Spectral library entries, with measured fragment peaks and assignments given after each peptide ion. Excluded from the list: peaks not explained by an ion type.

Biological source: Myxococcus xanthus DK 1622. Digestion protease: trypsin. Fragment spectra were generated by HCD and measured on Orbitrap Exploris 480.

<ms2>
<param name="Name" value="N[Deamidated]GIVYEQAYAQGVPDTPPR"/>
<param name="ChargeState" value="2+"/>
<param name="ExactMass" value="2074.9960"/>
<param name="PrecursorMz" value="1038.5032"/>
<mzs>258.145 263.140 272.170 286.140 293.114 357.213 369.225 385.208 421.173 470.272 492.209 548.272 567.284 649.323 659.309 665.327 677.313 682.352 781.417 805.374 838.440 876.408 949.479 966.499 1020.509 1092.502 1110.506 1200.599 1238.570 1271.638 1295.587 1376.655 1382.667 1394.663 1399.695 1528.736 1674.767 1691.815</mzs>
<intensities>0.04 0.02 0.02 0.17 0.02 0.07 0.26 0.11 0.04 0.28 0.03 0.08 0.02 0.03 0.03 0.02 0.07 1.00 0.05 0.07 0.24 0.18 0.03 0.17 0.03 0.03 0.09 0.33 0.04 0.22 0.08 0.02 0.03 0.06 0.20 0.18 0.02 0.20</intensities>
<assignment>"a3" "internal VY" "y2" "b3" "internal YE" "a4" "y3" "b4" "internal YEQ" "y4" "internal YEQA" "b5" "y5-H2O" "a6" "b6-H2O" "y6-NH3" "b6" "y6" "y7" "b7" "y8" "b8" "y9-NH3" "y9" "y10-NH3" "b10-H2O" "b10" "y11" "b11" "y12" "b12" "b13-H2O" "y13-NH3" "b13" "y13" "y14" "y15-NH3" "y15"</assignment>
</ms2>
Certainty: near certain

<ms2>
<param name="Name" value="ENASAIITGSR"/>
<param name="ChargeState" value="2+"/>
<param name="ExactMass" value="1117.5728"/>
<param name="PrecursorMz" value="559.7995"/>
<mzs>287.135 297.119 315.130 319.172 384.152 385.138 403.194 420.220 455.189 473.194 533.304 568.273 569.262 646.389 717.426 804.458 875.494</mzs>
<intensities>0.05 0.29 0.24 0.18 0.13 0.04 0.05 0.50 0.19 0.04 1.00 0.05 0.04 0.78 0.62 0.67 0.47</intensities>
<assignment>"a3" "b3-H2O" "b3" "y3" "b4-H2O" "b4-NH3" "y4-NH3" "y4" "b5-H2O" "b5" "y5" "b6-H2O" "b6-NH3" "y6" "y7" "y8" "y9"</assignment>
</ms2>
Certainty: very likely

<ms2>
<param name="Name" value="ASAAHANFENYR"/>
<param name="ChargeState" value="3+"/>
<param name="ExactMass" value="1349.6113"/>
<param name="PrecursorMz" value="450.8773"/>
<mzs>280.140 321.157 338.183 351.180 367.173 410.217 435.202 438.209 516.742 517.229 525.742 552.251 561.263 563.257 581.268 587.776 588.267 596.779 623.290 631.290 631.785 640.294 728.336 770.364 825.357 842.378 896.386 913.418 1050.473</mzs>
<intensities>0.30 0.04 0.10 0.10 0.16 0.06 0.05 0.12 0.06 0.13 0.82 0.08 0.30 0.06 0.31 0.04 0.16 0.52 0.09 0.12 0.20 0.92 0.21 0.05 0.06 0.55 0.07 1.00 0.09</intensities>
<assignment>"internal AAH" "y2-NH3" "y2" "internal AAHA" "internal SAAH" "a5" "y3-NH3" "b5" "y8-H2O(2+)" "y8-NH3(2+)" "y8(2+)" "y9-H2O(2+)" "y9(2+)" "y4-H2O" "y4" "y10-H2O(2+)" "y10-NH3(2+)" "y10(2+)" "b7" "y11-H2O(2+)" "y11-NH3(2+)" "y11(2+)" "y5" "b8" "y6-NH3" "y6" "y7-NH3" "y7" "y8"</assignment>
</ms2>
Certainty: near certain

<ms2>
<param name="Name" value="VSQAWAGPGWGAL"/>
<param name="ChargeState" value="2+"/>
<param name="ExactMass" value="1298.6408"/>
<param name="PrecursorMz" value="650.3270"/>
<mzs>260.161 269.125 287.135 297.156 315.165 329.161 341.164 358.212 368.192 386.206 398.181 446.240 469.217 473.215 554.278 572.283 600.315 643.317 657.335 700.348 728.373 854.416 914.460 1040.511 1097.534</mzs>
<intensities>0.11 0.12 0.35 0.28 0.22 0.11 0.20 0.09 0.16 0.42 0.33 0.16 0.44 0.13 0.11 0.33 0.67 0.34 1.00 0.17 0.43 0.20 0.17 0.09 0.20</intensities>
<assignment>"y3" "internal SQA-H2O" "internal SQA" "b3-H2O" "b3" "internal AWA" "internal PGW" "a4" "b4-H2O" "b4" "internal GPGW" "y4" "internal PGWGA" "internal SQAW" "b5-H2O" "b5" "y6" "b6" "y7" "b7" "y8" "b9" "y9" "b10" "b11"</assignment>
</ms2>
Certainty: near certain